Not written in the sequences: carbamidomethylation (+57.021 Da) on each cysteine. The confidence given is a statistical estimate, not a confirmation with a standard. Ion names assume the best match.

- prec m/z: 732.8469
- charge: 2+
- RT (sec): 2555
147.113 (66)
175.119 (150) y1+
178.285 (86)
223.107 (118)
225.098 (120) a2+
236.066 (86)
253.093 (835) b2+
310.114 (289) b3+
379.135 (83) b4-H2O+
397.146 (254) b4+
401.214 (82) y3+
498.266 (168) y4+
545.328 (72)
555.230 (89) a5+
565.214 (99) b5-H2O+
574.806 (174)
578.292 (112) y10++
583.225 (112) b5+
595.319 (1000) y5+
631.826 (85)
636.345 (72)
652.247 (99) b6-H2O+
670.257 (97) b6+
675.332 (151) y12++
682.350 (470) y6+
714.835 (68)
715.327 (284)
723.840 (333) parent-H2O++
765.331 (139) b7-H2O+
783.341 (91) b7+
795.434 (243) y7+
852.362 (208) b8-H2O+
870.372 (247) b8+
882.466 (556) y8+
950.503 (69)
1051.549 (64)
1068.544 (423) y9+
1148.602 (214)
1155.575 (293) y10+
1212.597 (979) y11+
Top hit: DHGSWSLSPPPER
Est. probability: 0.99
Modified residues: none | Molecular formula: C64H93N19O21 | Error: -0.1 ppm | Bonds covered: 11 of 12 | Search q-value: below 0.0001 | From protein: Serine/threonine-protein kinase 11-interacting protein (STK11IP, Q8N1F8) | Location: 770-782 | Precursor neutral mass: 1463.679 Da

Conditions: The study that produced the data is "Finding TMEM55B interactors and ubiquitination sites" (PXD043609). The sample under study is from Homo sapiens. The sample: strain: U2OS; material: cells; genotype: overexpression of TMEM55B-GFP; extract: GFP immunoprecipitation, gel bands. The proteins had been digested by trypsin. Instrument = Orbitrap Fusion Lumos; fragmentation = HCD.